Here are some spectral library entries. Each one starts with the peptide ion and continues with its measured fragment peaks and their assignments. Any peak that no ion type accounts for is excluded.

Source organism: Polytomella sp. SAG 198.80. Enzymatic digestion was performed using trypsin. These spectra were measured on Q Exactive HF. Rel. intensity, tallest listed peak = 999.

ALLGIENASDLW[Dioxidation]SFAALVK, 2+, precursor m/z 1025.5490
```
[120.081, 30] [immonium F]
[129.102, 21] [y1-H2O]
[157.134, 24] [a2]
[185.128, 68] [b2]
[246.181, 31] [y2]
[284.197, 29] [int(LLG)]
[298.212, 30] [b3]
[300.156, 31] [int(GIE)]
[327.240, 46] [a4]
[355.235, 220] [b4]
[359.267, 40] [y3]
[430.303, 74] [y4]
[501.341, 93] [y5]
[648.403, 70] [y6]
[735.442, 63] [y7]
[953.502, 320] [y8]
[1066.593, 128] [y9]
[1181.599, 308] [y10]
[1268.642, 945] [y11]
[1339.670, 334] [y12]
[1453.728, 821] [y13]
[1582.761, 999] [y14]
```
Posterior probability: 90%

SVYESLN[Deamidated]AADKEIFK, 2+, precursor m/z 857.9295
```
[136.075, 78] [immonium Y]
[159.112, 47] [a2]
[187.107, 41] [b2]
[265.118, 30] [int(YE-CO)]
[293.112, 106] [int(YE)]
[294.181, 51] [y2]
[350.170, 43] [b3]
[362.134, 74] [int(YES-H2O)]
[380.142, 76] [int(YES)]
[518.764, 34] [y9 2+]
[536.303, 53] [y4]
[548.231, 37] [b5-H2O]
[664.402, 150] [y5]
[764.866, 40] [y13 2+]
[779.418, 105] [y6]
[850.469, 180] [y7]
[921.497, 353] [y8]
[1018.503, 112] [y9-H2O]
[1036.525, 999] [y9]
[1149.596, 246] [y10]
[1236.641, 548] [y11]
```
Posterior probability: 99%

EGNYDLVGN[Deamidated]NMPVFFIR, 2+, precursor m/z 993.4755
```
[175.119, 10] [y1]
[283.104, 24] [b3-H2O]
[301.115, 12] [b3]
[392.181, 12] [int(YDL)]
[435.270, 11] [y3]
[446.169, 15] [b4-H2O]
[561.191, 63] [b5-H2O]
[582.338, 32] [y4]
[675.261, 15] [b6-NH3]
[778.461, 137] [y6]
[909.499, 79] [y7]
[1023.542, 261] [y8]
[1138.566, 92] [y9]
[1178.554, 28] [y10-NH3]
[1195.592, 999] [y10]
[1294.660, 461] [y11]
[1407.740, 217] [y12]
[1522.754, 196] [y13]
```
Posterior probability: 95%